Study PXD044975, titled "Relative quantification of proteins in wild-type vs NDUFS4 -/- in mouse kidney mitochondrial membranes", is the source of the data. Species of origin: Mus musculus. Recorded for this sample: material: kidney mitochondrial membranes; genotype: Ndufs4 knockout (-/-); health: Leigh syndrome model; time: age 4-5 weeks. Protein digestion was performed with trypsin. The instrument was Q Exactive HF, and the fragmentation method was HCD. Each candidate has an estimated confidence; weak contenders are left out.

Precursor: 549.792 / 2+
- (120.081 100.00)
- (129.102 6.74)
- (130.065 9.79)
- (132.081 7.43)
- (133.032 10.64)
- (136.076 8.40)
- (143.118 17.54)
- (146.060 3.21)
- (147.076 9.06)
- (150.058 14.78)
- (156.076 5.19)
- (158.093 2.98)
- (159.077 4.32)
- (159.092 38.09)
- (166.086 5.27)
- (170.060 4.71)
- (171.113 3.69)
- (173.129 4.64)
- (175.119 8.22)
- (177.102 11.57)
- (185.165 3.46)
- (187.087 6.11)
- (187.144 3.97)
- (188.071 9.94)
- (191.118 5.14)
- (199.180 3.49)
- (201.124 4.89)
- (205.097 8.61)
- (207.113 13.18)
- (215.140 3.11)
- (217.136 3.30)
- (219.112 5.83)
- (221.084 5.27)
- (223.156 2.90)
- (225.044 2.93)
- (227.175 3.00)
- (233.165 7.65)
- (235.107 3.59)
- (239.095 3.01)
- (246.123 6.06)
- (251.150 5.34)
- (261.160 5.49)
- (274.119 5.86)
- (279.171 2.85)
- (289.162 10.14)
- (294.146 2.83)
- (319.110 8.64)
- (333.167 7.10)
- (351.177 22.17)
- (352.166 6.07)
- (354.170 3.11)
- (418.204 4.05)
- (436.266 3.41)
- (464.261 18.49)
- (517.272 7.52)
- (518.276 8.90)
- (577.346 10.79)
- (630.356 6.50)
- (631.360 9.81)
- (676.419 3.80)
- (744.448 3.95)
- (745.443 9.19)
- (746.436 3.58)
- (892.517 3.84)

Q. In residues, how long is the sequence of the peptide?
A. Length: 9 residues.

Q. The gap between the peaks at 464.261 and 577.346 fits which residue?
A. The gap amounts to 113.085; the matching residue is leucine or isoleucine (L/I) at residue mass 113.084.

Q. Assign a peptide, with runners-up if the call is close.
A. NVHIIVSWM (prob. 98%)

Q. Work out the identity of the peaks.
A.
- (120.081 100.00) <?>
- (129.102 6.74) <?>
- (130.065 9.79) <?>
- (132.081 7.43) <?>
- (133.032 10.64) <?>
- (136.076 8.40) <?>
- (143.118 17.54) <?>
- (146.060 3.21) <?>
- (147.076 9.06) <?>
- (150.058 14.78) <y1>
- (156.076 5.19) <?>
- (158.093 2.98) <?>
- (159.077 4.32) <?>
- (159.092 38.09) <Imm-W>
- (166.086 5.27) <?>
- (170.060 4.71) <?>
- (171.113 3.69) <?>
- (173.129 4.64) <?>
- (175.119 8.22) <?>
- (177.102 11.57) <?>
- (185.165 3.46) <?>
- (187.087 6.11) <?>
- (187.144 3.97) <?>
- (188.071 9.94) <?>
- (191.118 5.14) <?>
- (199.180 3.49) <?>
- (201.124 4.89) <?>
- (205.097 8.61) <?>
- (207.113 13.18) <?>
- (215.140 3.11) <?>
- (217.136 3.30) <?>
- (219.112 5.83) <?>
- (221.084 5.27) <?>
- (223.156 2.90) <?>
- (225.044 2.93) <?>
- (227.175 3.00) <?>
- (233.165 7.65) <?>
- (235.107 3.59) <?>
- (239.095 3.01) <?>
- (246.123 6.06) <?>
- (251.150 5.34) <?>
- (261.160 5.49) <?>
- (274.119 5.86) <?>
- (279.171 2.85) <?>
- (289.162 10.14) <?>
- (294.146 2.83) <?>
- (319.110 8.64) <?>
- (333.167 7.10) <b3-H2O>
- (351.177 22.17) <b3>
- (352.166 6.07) <?>
- (354.170 3.11) <?>
- (418.204 4.05) <?>
- (436.266 3.41) <a4>
- (464.261 18.49) <b4>
- (517.272 7.52) <?>
- (518.276 8.90) <?>
- (577.346 10.79) <b5>
- (630.356 6.50) <?>
- (631.360 9.81) <?>
- (676.419 3.80) <b6>
- (744.448 3.95) <?>
- (745.443 9.19) <b7-H2O>
- (746.436 3.58) <?>
- (892.517 3.84) <?>

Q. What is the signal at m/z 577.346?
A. At m/z 577.346 the ion is b5, which denotes the first 5 residues (NVHII), charge 1+.

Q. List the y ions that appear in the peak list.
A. y1.

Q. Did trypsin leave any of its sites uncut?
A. Count: 0.

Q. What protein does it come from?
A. ADP/ATP translocase 1 (Slc25a4, P48962), residues 207 to 215.